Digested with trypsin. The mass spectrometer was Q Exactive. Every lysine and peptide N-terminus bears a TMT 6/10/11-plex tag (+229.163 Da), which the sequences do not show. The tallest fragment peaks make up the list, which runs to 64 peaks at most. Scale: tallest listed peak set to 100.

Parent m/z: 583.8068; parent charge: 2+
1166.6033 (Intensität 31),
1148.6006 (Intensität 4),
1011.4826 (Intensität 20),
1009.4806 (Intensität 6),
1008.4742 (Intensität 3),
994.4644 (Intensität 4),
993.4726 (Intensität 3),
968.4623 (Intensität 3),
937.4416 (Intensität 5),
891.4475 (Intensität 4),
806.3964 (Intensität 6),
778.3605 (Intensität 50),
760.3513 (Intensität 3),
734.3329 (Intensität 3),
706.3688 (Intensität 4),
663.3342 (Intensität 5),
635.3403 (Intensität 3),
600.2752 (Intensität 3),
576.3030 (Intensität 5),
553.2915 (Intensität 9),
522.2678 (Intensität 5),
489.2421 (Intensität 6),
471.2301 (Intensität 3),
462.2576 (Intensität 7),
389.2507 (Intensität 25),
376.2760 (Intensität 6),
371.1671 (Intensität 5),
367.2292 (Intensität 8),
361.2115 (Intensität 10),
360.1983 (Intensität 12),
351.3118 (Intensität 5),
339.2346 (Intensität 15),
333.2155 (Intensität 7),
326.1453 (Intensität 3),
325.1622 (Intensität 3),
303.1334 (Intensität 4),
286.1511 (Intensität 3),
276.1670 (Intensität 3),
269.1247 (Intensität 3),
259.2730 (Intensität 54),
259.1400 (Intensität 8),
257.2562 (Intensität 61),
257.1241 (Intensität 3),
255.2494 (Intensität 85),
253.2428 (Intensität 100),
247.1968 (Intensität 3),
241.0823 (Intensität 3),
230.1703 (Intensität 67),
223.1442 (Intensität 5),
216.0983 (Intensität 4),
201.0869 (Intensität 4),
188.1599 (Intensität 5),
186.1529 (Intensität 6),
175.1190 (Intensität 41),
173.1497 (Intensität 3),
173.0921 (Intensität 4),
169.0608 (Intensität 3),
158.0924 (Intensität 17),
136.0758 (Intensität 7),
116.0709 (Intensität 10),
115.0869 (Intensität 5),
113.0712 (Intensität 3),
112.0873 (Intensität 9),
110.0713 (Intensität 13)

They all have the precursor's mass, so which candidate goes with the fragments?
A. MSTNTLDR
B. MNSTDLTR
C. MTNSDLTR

Chosen: C (MTNSDLTR). The number of matched b and y ions is 4 for A, 8 for B and 10 for C.

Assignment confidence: secure
Fragment annotation: [(112.0873, "imm. R-NH3"), (158.0924, "y1-NH3"), (175.1190, "y1"), (230.1703, "cleaved tag"), (259.1400, "y2-NH3"), (276.1670, "y2"), (333.2155, "a1"), (361.2115, "b1"), (389.2507, "y3"), (462.2576, "b2"), (576.3030, "b3"), (635.3403, "a4"), (663.3342, "b4"), (760.3513, "b5-H2O"), (778.3605, "b5"), (806.3964, "y7"), (891.4475, "b6"), (1166.6033, "parent")]